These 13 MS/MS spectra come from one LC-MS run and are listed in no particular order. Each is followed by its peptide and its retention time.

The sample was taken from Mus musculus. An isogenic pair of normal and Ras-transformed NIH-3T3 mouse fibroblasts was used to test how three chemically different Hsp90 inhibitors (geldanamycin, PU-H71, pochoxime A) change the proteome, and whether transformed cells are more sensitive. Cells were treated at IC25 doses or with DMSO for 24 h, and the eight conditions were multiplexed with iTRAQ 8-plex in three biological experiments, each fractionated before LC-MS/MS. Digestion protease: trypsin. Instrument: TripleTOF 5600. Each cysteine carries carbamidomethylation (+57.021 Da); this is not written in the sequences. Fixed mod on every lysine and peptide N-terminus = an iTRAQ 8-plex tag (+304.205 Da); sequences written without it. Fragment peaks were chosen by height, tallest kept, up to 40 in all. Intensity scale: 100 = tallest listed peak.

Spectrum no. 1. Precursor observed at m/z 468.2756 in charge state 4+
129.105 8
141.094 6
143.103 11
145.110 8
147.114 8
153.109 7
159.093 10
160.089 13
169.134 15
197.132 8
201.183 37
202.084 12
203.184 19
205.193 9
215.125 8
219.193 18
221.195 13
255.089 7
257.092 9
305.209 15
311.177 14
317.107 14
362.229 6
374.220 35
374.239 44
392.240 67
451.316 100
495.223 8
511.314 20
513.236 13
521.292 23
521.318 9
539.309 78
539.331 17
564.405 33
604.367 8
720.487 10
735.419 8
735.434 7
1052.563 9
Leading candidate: SFPVNSDVGVLK
P(correct): 0.99
Labelled peaks: y(1) at 451.32, y(2) at 564.41, y(4) at 720.49, y(7)^2+ at 511.31, b(1) at 392.24, b(2) at 539.31, b(4) at 735.43, int(NSD) at 317.11, whole tag at 305.21
Retention time: 33.4 min

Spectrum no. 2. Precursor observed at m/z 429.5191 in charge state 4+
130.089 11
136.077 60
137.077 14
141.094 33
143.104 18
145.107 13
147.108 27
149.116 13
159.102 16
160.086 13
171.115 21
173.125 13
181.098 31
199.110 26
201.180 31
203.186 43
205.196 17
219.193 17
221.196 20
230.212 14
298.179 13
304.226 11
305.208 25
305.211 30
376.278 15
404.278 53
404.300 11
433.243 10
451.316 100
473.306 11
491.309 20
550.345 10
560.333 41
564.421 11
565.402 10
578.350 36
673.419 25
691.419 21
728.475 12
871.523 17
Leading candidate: VSSLPTVYLK
P(correct): 0.99
Labelled peaks: y(1) at 451.32, b(1) at 404.28, b(2) at 491.31, b(3) at 578.35, b(4) at 691.42, b(2)-18 at 473.31, b(3)-18 at 560.33, b(4)-18 at 673.42, b(6)-18 at 871.52, a(1) at 376.28, a(3) at 550.35, imm(Y) at 136.08, whole tag at 305.21
Retention time: 38.0 min

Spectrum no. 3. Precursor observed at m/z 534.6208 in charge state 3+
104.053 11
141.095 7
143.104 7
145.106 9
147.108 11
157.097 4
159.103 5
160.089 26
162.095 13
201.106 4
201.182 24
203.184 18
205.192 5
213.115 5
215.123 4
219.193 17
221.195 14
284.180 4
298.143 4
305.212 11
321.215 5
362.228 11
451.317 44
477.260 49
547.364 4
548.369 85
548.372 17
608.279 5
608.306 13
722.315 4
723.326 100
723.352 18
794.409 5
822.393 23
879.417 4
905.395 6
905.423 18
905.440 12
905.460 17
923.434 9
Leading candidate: GDMDVTMPK
P(correct): 0.99
Labelled peaks: y(1) at 451.32, y(2) at 548.37, b(1) at 362.23, b(2) at 477.26, b(3) at 608.31, b(4) at 723.33, b(5) at 822.39, b(6) at 923.43, b(6)-18 at 905.44, imm(M) at 104.05, whole tag at 305.21
Retention time: 25.7 min

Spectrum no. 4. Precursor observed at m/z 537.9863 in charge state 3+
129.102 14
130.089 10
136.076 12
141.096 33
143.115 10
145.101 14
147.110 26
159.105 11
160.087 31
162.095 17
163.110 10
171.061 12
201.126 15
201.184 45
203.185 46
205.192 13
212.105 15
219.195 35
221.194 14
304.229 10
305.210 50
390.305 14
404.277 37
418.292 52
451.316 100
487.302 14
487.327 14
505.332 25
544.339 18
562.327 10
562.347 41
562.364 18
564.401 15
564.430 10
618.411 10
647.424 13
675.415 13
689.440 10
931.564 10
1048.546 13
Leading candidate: ISGLEEDLK
P(correct): 0.99
Labelled peaks: y(1) at 451.32, y(2) at 564.40, b(1) at 418.29, b(2) at 505.33, b(3) at 562.35, b(7) at 1048.55, b(3)-18 at 544.34, a(1) at 390.31, whole tag at 305.21
Retention time: 36.6 min

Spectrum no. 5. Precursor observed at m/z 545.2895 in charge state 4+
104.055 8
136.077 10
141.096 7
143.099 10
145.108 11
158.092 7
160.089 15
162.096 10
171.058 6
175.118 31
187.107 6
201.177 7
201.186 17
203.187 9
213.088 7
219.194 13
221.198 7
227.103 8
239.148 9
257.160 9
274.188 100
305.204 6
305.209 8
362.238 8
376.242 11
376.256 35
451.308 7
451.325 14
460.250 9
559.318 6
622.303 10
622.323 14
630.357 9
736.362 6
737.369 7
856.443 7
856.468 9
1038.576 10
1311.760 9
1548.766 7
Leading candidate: AMDNMTVRVPEAVADVR
P(correct): 0.99
Labelled peaks: y(1) at 175.12, y(2) at 274.19, y(4) at 460.25, y(5) at 559.32, y(6) at 630.36, y(8) at 856.44, y(12) at 1311.76, b(1) at 376.26, b(3) at 622.32, b(4) at 736.36, b(11) at 1548.77, y(1)-17 at 158.09, y(2)-17 at 257.16, int(PE) at 227.10, imm(M) at 104.06
Retention time: 35.2 min

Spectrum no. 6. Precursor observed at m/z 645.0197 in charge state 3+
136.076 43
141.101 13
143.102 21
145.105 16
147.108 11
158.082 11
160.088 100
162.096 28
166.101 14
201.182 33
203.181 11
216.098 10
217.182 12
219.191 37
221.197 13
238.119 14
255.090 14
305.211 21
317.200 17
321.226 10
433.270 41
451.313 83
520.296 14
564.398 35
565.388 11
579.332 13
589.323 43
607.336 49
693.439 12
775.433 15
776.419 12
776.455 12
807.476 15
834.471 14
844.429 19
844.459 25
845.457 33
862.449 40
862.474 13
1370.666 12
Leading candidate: QSSPASYTNELK
P(correct): 0.99
Labelled peaks: y(1) at 451.31, y(2) at 564.40, y(3) at 693.44, y(4) at 807.48, b(1) at 433.27, b(2) at 520.30, b(3) at 607.34, b(5) at 775.43, b(6) at 862.45, b(3)-18 at 589.32, b(6)-18 at 844.46, a(3) at 579.33, int(TN) at 216.10, imm(Y) at 136.08, whole tag at 305.21
Retention time: 24.2 min

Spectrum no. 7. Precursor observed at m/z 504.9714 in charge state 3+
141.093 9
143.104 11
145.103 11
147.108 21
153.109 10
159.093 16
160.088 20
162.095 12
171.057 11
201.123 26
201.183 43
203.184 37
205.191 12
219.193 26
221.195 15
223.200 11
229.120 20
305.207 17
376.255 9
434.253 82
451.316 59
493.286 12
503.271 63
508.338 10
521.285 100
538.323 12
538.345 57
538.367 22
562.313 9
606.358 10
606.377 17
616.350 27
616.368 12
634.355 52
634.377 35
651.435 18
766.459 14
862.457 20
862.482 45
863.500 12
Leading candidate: ESILDLSK
P(correct): 0.99
Labelled peaks: y(1) at 451.32, y(2) at 538.35, y(3) at 651.44, y(4) at 766.46, b(1) at 434.25, b(2) at 521.29, b(3) at 634.38, b(5) at 862.48, b(2)-18 at 503.27, b(3)-18 at 616.37, a(2) at 493.29, a(3) at 606.38, int(SI) at 201.12
Retention time: 33.4 min

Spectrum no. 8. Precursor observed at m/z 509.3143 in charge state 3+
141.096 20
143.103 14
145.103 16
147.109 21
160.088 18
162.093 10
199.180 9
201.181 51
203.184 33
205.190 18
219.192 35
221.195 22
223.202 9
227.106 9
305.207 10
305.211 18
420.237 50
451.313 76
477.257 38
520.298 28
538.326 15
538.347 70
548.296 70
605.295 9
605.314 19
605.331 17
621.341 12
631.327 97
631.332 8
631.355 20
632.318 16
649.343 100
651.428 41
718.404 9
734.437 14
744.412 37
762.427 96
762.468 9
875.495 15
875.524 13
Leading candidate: DGATLILSK
P(correct): 0.99
Labelled peaks: y(1) at 451.31, y(2) at 538.35, y(3) at 651.43, b(1) at 420.24, b(2) at 477.26, b(3) at 548.30, b(4) at 649.34, b(5) at 762.43, b(6) at 875.50, b(4)-18 at 631.33, b(5)-18 at 744.41, a(3) at 520.30, whole tag at 305.21
Retention time: 29.5 min

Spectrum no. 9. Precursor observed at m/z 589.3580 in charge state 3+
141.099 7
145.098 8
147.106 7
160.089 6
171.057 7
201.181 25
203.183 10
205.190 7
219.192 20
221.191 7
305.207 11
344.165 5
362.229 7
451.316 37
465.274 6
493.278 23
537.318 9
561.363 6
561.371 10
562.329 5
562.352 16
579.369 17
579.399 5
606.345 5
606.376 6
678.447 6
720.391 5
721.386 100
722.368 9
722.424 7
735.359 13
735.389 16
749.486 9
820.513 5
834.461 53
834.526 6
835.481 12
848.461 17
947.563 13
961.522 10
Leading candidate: GMINIIAAVQK
P(correct): 0.90
Labelled peaks: y(1) at 451.32, y(2) at 579.37, y(3) at 678.45, y(4) at 749.49, y(5) at 820.51, b(1) at 362.23, b(2) at 493.28, b(3) at 606.35, b(4) at 720.39, y(2)-18 at 561.36, y(2)-17 at 562.35, a(2) at 465.27
Retention time: 45.0 min

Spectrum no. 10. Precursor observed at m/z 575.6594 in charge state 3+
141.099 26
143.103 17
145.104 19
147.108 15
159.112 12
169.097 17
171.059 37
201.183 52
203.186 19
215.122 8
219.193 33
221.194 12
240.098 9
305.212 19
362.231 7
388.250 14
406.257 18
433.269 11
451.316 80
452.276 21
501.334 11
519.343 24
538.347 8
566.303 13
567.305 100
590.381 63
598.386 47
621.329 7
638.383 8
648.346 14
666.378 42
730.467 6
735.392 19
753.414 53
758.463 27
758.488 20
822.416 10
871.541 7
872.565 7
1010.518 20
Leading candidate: FDVSSTSVFK
P(correct): 0.99
Labelled peaks: y(1) at 451.32, y(2) at 598.39, b(1) at 452.28, b(2) at 567.31, b(3) at 666.38, b(4) at 753.41, b(4)-18 at 735.39, b(5)-18 at 822.42, b(7)-18 at 1010.52, a(3) at 638.38, whole tag at 305.21
Retention time: 35.1 min

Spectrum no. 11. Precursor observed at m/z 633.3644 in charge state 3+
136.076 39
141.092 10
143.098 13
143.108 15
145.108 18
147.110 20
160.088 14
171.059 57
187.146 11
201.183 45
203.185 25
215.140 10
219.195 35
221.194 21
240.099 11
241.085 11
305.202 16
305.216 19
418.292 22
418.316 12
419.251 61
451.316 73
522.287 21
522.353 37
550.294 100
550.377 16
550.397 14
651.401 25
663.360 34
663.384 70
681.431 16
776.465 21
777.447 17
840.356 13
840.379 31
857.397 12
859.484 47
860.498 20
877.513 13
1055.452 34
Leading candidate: NMLLTLEQEAK
P(correct): 0.99
Labelled peaks: y(1) at 451.32, y(2) at 522.35, y(3) at 651.40, b(1) at 419.25, b(2) at 550.29, b(3) at 663.38, b(4) at 776.47, b(5) at 877.51, b(5)-17 at 860.50
Retention time: 41.6 min

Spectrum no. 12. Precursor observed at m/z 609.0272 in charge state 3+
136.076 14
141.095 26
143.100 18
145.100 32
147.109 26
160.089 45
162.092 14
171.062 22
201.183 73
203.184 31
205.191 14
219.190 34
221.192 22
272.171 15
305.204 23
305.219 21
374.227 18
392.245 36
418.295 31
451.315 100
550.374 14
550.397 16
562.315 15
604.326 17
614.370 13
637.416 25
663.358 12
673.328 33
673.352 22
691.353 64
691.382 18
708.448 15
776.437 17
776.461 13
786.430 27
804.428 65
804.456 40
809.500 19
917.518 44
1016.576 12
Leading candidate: SPDSILVTASVK
P(correct): 0.90
Labelled peaks: y(1) at 451.32, y(2) at 550.40, y(3) at 637.42, y(4) at 708.45, y(5) at 809.50, b(1) at 392.25, b(3) at 604.33, b(4) at 691.35, b(5) at 804.43, b(6) at 917.52, b(7) at 1016.58, b(4)-18 at 673.35, b(5)-18 at 786.43, a(4) at 663.36, a(5) at 776.44
Retention time: 32.4 min

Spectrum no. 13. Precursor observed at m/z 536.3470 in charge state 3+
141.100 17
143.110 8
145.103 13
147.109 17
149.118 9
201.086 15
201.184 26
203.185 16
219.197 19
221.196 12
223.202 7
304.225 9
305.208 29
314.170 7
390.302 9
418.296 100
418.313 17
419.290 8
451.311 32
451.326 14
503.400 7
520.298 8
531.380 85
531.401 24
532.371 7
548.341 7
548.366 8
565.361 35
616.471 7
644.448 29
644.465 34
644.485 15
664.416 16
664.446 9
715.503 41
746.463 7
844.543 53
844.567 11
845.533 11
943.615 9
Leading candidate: IIIAEVVNK
P(correct): 0.99
Labelled peaks: y(2) at 565.36, b(1) at 418.30, b(2) at 531.38, b(3) at 644.47, b(4) at 715.50, b(5) at 844.54, b(6) at 943.62, y(4)-17 at 746.46, a(1) at 390.30, a(3) at 616.47, int(AE) at 201.09, int(IAE) at 314.17
Retention time: 39.7 min